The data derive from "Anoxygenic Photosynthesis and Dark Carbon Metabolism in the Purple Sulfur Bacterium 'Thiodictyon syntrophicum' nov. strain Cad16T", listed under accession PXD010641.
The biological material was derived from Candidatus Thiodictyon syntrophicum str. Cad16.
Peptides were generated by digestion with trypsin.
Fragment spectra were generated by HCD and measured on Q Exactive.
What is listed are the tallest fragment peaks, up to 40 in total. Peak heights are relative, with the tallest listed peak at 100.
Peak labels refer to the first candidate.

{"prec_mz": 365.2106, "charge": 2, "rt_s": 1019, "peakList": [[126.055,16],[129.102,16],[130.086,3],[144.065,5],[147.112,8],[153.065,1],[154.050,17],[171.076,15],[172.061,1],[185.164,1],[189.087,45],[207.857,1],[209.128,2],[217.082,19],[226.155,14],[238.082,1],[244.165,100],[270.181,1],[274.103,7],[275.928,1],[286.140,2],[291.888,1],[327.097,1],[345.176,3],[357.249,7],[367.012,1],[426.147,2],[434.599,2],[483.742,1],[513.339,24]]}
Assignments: {"129.102": "y1-H2O", "130.086": "y1-NH3", "147.112": "y1", "189.087": "a2", "217.082": "b2", "226.155": "y2-H2O", "244.165": "y2", "270.181": "int(GVI)", "274.103": "b3", "286.140": "int(EGV)", "357.249": "y3", "513.339": "y5"}
Peptide matches:
1) SEGVIPK | very strong, 99%
PTMs: none; Intensity explained: 77%; Bonds covered: 5 of 6